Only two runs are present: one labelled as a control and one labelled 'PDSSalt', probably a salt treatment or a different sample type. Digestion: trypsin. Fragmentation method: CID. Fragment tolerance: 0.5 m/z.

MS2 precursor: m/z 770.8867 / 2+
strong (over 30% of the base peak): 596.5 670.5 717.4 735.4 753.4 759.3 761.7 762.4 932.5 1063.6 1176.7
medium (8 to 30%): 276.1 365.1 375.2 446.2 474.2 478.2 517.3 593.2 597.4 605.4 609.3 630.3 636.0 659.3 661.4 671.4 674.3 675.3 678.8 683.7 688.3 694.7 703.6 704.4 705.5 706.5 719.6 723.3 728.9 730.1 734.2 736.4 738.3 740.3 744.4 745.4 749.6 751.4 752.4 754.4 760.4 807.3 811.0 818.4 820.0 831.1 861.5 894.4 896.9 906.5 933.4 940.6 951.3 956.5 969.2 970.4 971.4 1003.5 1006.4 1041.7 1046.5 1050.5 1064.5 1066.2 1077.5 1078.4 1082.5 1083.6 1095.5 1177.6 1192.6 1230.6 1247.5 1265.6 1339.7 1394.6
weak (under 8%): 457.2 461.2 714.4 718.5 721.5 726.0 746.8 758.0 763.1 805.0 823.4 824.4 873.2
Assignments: {"276.1": "y2", "365.1": "b3", "446.2": "y4", "461.2": "b4-NH3", "478.2": "b4", "517.3": "y5", "609.3": "b5", "630.3": "y6", "670.5": "y12^2", "717.4": "y7", "718.5": "y7+i", "723.3": "b6", "761.7": "prec-H2O^2", "807.3": "b7-NH3", "818.4": "y8", "824.4": "b7", "894.4": "b8-NH3", "932.5": "y9", "933.4": "y9+i", "1006.4": "b9-H2O", "1046.5": "y10-NH3", "1063.6": "y10", "1064.5": "y10+i", "1077.5": "b10-H2O", "1095.5": "b10", "1176.7": "y11", "1177.6": "y11+i", "1247.5": "b12-H2O", "1265.6": "b12", "1339.7": "y12", "1394.6": "b13"}
Candidate: SNYLMNTSIAGLEK
Probability correct: 99%
Modified residues: none | Chemical formula: C66H109N17O23S | Bonds covered: 11 of 13 | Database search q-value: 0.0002 | Order not shown by the fragments: S1-N2, G11-L12